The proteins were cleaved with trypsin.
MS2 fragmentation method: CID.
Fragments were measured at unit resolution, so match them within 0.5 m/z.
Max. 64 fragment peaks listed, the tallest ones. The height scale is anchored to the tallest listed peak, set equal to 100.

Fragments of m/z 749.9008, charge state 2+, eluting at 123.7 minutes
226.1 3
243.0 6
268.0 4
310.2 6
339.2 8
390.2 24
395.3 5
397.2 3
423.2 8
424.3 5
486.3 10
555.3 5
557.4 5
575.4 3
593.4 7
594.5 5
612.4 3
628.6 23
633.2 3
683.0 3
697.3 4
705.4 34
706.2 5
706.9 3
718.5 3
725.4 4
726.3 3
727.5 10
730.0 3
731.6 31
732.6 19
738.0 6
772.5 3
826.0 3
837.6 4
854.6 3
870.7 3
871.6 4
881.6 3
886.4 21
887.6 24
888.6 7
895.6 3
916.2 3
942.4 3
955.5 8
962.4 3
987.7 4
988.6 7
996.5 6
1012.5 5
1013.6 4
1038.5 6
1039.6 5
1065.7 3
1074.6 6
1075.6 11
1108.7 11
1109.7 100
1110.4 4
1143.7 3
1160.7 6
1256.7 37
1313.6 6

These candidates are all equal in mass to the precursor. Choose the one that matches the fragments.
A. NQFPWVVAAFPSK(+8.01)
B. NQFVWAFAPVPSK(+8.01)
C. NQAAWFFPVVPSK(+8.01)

The answer is A, NQFPWVVAAFPSK(+8.01).

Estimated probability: 99%
Assignments: b2-NH3 (226.1); b2 (243.0); y3 (339.2); b3 (390.2); y4 (486.3); y5 (557.4); y7 (727.5); b6 (772.5); b7 (871.6); b8 (942.4); b9-NH3 (996.5); y9 (1012.5); y10 (1109.7); b10 (1160.7); y11 (1256.7)